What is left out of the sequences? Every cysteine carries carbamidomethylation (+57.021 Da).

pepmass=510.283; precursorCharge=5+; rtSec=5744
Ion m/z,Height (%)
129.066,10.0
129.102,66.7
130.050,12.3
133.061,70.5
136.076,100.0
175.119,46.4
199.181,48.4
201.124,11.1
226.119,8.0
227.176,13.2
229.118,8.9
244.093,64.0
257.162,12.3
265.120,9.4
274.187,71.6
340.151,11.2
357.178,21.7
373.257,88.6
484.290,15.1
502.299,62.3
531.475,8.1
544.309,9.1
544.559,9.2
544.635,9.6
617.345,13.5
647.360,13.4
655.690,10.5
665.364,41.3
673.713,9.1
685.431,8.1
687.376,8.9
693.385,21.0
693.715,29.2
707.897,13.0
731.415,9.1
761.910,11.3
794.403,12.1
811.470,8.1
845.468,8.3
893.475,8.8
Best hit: DQLIIDKSLKGWKEVEYEVVR
Estimated confidence: 99%
Runners-up: n/a
Mods: none | Chemical formula: C116H187N29O35 | Calculated monoisotopic mass: 2546.3744 Da | Intensity explained: 71% | Cleavages seen: 12 of 20 | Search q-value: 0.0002
Annotated peaks: imm Y at 136.08 | y1 at 175.12 | LI-CO internal at 199.18 | SL internal at 201.12 | LI internal at 227.18 | ID internal at 229.12 | b2 at 244.09 | y2-NH3 at 257.16 | y2 at 274.19 | b3-NH3 at 340.15 | b3 at 357.18 | y3 at 373.26 | y4-H2O at 484.29 | y4 at 502.30 | y15+++ at 617.35 | y5-H2O at 647.36 | y16+++ at 655.69 | y5 at 665.36 | y17+++ at 693.39 | y17+++ M+1 at 693.72 | y6 at 794.40 | y7 at 893.48

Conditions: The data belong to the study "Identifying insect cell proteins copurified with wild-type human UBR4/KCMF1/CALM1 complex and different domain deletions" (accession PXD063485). The material is from Trichoplusia ni. Human UBR4/KCMF1/CALM1 E4 ubiquitin ligase complexes (wild type and deletions of the KCMF1 ZZ-DZB domain, the UBR4 BS2 domain or the UBR4 UBL domain) were purified from insect cells. LC-MS identified insect proteins that copurify with the complexes, looking for proteins lost on domain deletion. Digests with three proteases were used to map the native N-termini of the copurified proteins. Each run is a combined search result covering several complex variants. Conditions of this sample: strain: High Five cells; material: purified recombinant human UBR4/KCMF1/CALM1 complex with copurified insect proteins; extract: HisTrap affinity and size-exclusion purification. Peptides were generated by digestion with Asp-N. Instrument: Orbitrap Exploris 480; fragmentation: HCD.